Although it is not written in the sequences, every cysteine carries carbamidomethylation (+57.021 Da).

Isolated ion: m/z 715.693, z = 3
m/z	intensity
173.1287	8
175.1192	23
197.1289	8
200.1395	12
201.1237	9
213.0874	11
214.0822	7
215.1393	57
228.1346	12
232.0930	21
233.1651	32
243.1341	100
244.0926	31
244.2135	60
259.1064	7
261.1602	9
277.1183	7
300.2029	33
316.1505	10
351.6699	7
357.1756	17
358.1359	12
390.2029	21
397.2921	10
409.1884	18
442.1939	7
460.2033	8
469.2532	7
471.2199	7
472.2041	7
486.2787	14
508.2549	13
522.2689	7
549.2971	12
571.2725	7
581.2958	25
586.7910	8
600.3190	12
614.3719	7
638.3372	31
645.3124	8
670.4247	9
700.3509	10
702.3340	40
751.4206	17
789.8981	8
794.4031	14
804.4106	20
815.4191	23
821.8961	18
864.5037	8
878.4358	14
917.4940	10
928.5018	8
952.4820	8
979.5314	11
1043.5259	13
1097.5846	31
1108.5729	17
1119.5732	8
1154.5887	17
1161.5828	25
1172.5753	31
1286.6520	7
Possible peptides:
1. LEFLNENIEDIIGHVSM[Oxidation]R: very strong
Mods: oxidation on M17
Theoretical neutral mass: 2144.0572 Da
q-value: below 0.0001
Protein match: Uncharacterized protein (EHI_109000, C4M7E0)
Protein positions: 119-136
Observed mass: 2144.057 Da
Residues the ladder does not order: L1-E2, N5-E6, N7-I8, S16-M17
Assignments: 175.1192 is y1, 409.1884 is y3, 508.2549 is y4, 645.3124 is y5, 702.3340 is y6, 351.6699 is y6(2+), 815.4191 is y7, 928.5018 is y8, 1043.5259 is y9, 522.2689 is y9(2+), 1172.5753 is y10, 586.7910 is y10(2+), 700.3509 is y12(2+), 821.8961 is y14(2+), 878.4358 is y15(2+), 243.1341 is b2, 390.2029 is b3, 638.3372 is y6-CH4SO, 751.4206 is y7-CH4SO, 864.5037 is y8-CH4SO, 979.5314 is y9-CH4SO, 1108.5729 is y10-CH4SO, 789.8981 is y14-CH4SO(2+), 215.1393 is a2, 357.1756 is internal LNE, 358.1359 is internal NEN, 471.2199 is internal LNEN, 472.2041 is internal NIED

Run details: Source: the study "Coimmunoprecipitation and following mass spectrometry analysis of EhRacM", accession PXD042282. The sample derives from Entamoeba histolytica HM-1:IMSS. Proteins were cut into peptides with trypsin. Spectra from Orbitrap Fusion Lumos.